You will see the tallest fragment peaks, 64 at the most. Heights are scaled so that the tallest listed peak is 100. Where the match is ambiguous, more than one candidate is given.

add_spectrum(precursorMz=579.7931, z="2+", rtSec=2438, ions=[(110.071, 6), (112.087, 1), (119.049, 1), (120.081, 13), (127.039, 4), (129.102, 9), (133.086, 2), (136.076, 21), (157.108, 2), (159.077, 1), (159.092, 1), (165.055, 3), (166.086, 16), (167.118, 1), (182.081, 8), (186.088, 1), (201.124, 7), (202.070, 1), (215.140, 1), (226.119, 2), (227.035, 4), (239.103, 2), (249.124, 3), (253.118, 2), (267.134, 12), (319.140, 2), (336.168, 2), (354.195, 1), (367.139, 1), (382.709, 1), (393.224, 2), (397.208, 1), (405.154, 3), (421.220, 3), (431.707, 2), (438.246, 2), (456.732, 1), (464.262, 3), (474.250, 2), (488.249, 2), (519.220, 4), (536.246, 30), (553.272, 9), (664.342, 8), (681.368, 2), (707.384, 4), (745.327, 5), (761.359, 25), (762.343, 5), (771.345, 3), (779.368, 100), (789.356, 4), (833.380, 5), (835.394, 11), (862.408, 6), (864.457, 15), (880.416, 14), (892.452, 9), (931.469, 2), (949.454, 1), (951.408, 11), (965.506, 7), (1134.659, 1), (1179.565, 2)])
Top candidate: RTYDKDITF, 0.99
Modifications: none; Molecular formula: C52H79N13O17; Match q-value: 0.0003; From protein: Calcipressin-1 (RCAN1, P53805); Residues: 92-100; Taxon: Homo sapiens; Observed mass: 1157.572 Da; Residues the ladder does not order: R1-Y3
Matched peaks:
immonium R-NH3	112.087
immonium F	120.081
immonium Y	136.076
y1	166.086
internal IT	215.140
y2-H2O	249.124
y2	267.134
a3	393.224
b3	421.220
b8-H2O++	488.249
b4-NH3	519.220
b4	536.246
b5	664.342
b6-H2O	761.359
b6-NH3	762.343
b6	779.368
a7	864.457
b7	892.452

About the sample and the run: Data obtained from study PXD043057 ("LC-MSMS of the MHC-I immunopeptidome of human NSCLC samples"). Origin (species): Homo sapiens. Recorded for this sample: material: lung tumor tissue; clinical group: non-small cell lung carcinoma; extract: MHC class I immunoprecipitation (W6/32), eluted peptides. Protease treatment was omitted before the peptides were measured. The instrument was orbitrap.